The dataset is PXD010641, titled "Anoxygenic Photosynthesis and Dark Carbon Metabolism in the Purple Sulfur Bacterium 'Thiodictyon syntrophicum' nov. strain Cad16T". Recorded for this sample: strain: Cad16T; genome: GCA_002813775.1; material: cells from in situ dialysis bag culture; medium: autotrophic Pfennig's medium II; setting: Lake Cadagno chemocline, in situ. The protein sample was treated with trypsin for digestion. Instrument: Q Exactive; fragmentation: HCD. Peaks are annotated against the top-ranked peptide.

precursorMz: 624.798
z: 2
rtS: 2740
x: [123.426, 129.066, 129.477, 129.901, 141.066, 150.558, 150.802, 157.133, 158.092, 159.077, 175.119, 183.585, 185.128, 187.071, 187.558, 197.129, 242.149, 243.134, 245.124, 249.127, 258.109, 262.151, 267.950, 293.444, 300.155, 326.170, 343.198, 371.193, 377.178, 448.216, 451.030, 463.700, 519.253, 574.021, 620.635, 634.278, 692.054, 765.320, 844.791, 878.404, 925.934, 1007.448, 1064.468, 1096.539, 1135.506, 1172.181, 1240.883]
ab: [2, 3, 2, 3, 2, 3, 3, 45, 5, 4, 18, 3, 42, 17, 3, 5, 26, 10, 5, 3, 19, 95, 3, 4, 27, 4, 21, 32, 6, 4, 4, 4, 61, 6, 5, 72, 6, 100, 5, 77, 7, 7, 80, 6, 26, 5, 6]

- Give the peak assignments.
  175.119 (y1 +R) | 262.151 (y2 +S) | 377.178 (y3 +D) | 448.216 (y4 +A) | 519.253 (y5 +A) | 634.278 (y6 +D) | 765.320 (y7 +M) | 878.404 (y8 +L) | 1007.448 (y9 +E) | 1064.468 (y10 +G) | 1135.506 (y11 +A) | 185.128 (b2 +LA) | 242.149 (b3 +G) | 371.193 (b4 +E) | 158.092 (y1-17) | 245.124 (y2-17) | 157.133 (a2) | 343.198 (a4) | 129.066 (internal AG) | 159.077 (internal GE-28) | 187.071 (internal GE) | 243.134 (internal EL) | 258.109 (internal AGE) | 300.155 (internal GEL)

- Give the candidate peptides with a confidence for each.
  LAGELMDAADSR (99%)